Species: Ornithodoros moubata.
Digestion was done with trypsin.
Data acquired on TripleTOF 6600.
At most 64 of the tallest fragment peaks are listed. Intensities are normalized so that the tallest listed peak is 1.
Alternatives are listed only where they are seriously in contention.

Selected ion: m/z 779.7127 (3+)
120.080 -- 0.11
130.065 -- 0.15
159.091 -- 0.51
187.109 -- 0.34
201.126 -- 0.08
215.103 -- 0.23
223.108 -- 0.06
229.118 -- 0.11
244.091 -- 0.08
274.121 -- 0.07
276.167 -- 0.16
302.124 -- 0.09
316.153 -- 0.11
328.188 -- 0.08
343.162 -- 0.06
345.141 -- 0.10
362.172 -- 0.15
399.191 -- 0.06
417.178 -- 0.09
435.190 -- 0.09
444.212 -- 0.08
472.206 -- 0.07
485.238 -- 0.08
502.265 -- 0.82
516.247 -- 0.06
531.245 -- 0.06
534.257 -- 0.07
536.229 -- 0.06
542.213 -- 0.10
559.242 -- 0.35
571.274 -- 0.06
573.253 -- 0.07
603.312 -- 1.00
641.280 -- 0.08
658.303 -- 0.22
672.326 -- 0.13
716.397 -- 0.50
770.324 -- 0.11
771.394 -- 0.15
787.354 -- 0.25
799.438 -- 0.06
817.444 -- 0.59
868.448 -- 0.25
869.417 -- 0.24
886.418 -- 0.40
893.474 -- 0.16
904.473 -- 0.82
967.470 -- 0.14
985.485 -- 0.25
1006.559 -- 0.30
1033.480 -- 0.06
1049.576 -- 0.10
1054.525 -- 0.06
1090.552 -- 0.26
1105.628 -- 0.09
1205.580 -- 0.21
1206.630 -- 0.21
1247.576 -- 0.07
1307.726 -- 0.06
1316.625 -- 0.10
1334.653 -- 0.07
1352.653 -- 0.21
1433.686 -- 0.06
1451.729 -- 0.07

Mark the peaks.
y(2) at 276.167; y(4) at 502.265; y(5) at 603.312; y(6) at 716.397; y(7) at 817.444; y(8) at 904.473; y(9) at 1090.552; y(10) at 1205.580; y(11) at 1352.653; y(12) at 1451.729; b(2) at 215.103; b(3) at 316.153; b(5) at 559.242; b(6) at 658.303; b(7) at 787.354; b(8) at 886.418; b(9) at 985.485; b(11) at 1247.576; b(12) at 1433.686; y(4)-NH3 at 485.238; y(7)-H2O at 799.438; y(11)-H2O at 1334.653; b(5)-NH3 at 542.213; b(6)-NH3 at 641.280; b(7)-NH3 at 770.324; b(9)-H2O at 967.470; a(2) at 187.109; a(5) at 531.245; internal-VT at 201.126; internal-EV at 229.118; internal-NE at 244.091; internal-WS at 274.121; internal-VEV at 328.188; internal-NEV at 343.162; internal-TNE at 345.141; internal-VFD at 362.172; internal-VTNE at 444.212; internal-NEVE at 472.206; immonium F at 120.080; immonium W at 159.091

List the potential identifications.
DVTNEVEVVFDWSTLTPETR [99%]